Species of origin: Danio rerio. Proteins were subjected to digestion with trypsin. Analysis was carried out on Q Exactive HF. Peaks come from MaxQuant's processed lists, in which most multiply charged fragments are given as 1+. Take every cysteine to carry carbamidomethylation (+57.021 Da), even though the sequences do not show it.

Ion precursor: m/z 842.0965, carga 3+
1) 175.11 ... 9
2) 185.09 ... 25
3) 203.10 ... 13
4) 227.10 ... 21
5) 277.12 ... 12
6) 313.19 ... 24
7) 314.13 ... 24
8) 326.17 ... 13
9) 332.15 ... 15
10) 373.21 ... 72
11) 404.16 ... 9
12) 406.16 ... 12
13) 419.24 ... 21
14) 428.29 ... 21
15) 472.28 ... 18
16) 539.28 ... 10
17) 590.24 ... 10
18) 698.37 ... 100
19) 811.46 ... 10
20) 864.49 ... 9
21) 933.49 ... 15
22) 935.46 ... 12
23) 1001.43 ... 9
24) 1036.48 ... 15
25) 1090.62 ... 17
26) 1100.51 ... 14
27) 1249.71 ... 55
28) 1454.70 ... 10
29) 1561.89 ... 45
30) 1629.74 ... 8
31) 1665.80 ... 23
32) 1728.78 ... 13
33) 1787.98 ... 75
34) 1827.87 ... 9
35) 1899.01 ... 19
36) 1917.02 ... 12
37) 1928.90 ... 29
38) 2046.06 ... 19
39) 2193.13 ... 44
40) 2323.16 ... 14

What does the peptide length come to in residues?
It contains 22 residues.

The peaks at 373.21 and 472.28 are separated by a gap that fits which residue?
The separation is 99.07, consistent with valine (V) at residue mass 99.07.

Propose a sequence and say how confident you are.
TTEFEEPEPSKPVELIPEVPEK
Match confidence: very high, 99%

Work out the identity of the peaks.
175.11,a2+
185.09,b2-H2O+
203.10,b2+
227.10,int EP
277.12,int EF
313.19,int PSK
314.13,b3-H2O+
326.17,int PVE
332.15,b3+
373.21,y3+
406.16,int EFE
472.28,y4+
539.28,int PEPSK
590.24,b5-H2O+
698.37,y6+
811.46,y7+
1249.71,y11+
1561.89,y14+
1787.98,y16+
1899.01,y17-H2O+
1917.02,y17+
2046.06,y18+
2193.13,y19+

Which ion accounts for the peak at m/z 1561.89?
The signal at m/z 1561.89 corresponds to y14+, namely the last 14 residues (PSKPVELIPEVPEK), charge 1+.

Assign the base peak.
The peak at m/z 698.37 comes from y6+, that is, the last 6 residues (PEVPEK), charge 1+.

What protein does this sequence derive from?
Titin isoform X1 (ttn.2, A0AC58GHF7), residues 8227 to 8248.

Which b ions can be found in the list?
b2 and b3.